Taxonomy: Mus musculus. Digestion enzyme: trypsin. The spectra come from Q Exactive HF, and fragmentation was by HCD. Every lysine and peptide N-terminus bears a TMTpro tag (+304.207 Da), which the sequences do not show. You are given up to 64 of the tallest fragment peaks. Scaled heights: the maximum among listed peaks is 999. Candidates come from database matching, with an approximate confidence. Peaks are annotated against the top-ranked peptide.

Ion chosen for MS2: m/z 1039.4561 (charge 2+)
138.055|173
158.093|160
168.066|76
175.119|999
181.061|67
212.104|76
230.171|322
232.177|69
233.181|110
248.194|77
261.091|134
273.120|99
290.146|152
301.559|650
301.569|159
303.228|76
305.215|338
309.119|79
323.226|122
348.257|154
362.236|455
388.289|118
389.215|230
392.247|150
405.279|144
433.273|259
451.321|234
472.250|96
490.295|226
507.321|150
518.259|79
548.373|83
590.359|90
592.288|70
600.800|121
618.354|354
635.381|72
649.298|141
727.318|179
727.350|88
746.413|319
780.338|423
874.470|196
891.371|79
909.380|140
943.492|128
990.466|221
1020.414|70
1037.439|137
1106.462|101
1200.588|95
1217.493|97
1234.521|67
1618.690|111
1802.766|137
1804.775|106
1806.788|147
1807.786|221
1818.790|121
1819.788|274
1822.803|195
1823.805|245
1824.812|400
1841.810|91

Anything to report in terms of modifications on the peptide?
Yes, list phosphorylation on S7.

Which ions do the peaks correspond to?
175.12: y1 +R | 290.15: y2 +D | 389.22: y3 +V | 518.26: y4 +E | 649.30: y5 +M | 780.34: y6 +M | 909.38: y7 +E | 1037.44: y8 +Q | 362.24: b1 +G | 433.27: b2 +A | 490.30: b3 +G | 618.35: b4 +Q | 746.41: b5 +Q | 874.47: b6 +Q | 158.09: y1-NH3 | 273.12: y2-NH3 | 891.37: y7-H2O | 1020.41: y8-NH3 | 1106.46: y9-H3PO4 | 1234.52: y10-H3PO4 | 1618.69: y14-H3PO4 | 943.49: b7-H3PO4 | 1200.59: b9-H3PO4 | 405.28: a2 | 590.36: a4 | 990.47: prec-H3PO4++ | 261.09: internal EM | 305.22: intact tag

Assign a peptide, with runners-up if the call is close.
GAGQQQS(+79.97)QEMMEVDR
Chance of being right: 99%

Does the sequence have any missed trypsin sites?
Zero.